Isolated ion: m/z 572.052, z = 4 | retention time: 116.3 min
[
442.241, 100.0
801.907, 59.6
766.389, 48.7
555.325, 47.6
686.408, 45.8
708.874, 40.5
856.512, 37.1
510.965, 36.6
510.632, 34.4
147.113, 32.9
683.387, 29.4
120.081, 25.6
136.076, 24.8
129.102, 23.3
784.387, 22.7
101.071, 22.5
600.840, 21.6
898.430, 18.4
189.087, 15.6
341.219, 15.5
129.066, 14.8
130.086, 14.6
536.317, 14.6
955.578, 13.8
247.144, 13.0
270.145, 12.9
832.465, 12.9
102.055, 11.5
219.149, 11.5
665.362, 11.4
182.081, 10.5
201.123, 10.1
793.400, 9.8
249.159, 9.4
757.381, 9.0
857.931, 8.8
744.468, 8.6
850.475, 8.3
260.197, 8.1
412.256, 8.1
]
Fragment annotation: 147.113 [y1 +K] | 260.197 [y2 +L] | 536.317 [y9 2+] | 600.840 [y10 2+ +E] | 665.362 [y11 2+ +E] | 708.874 [y12 2+ +S] | 766.389 [y13 2+ +D] | 801.907 [y14 2+ +A] | 442.241 [b4] | 555.325 [b5 +L] | 683.387 [b6 +Q] | 129.102 [y1-H2O] | 130.086 [y1-NH3] | 757.381 [y13-H2O 2+] | 793.400 [y14-NH3 2+] | 101.071 [immonium Q] | 102.055 [immonium E]
Ranking:
1. RLGDLQADSEESQRALQQLK (prob. 99%)
Modifications: none; Molecular formula: C94H161N31O35; Calculated monoisotopic mass: 2284.1771 Da; Backbone bonds with an ion: 10 of 19

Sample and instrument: Organism of origin: Homo sapiens. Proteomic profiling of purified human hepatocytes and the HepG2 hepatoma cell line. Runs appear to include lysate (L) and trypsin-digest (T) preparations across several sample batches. Sample conditions: method: Q Exactive, LC-MS/MS. Peptides were generated by digestion with trypsin. Frag. method: HCD.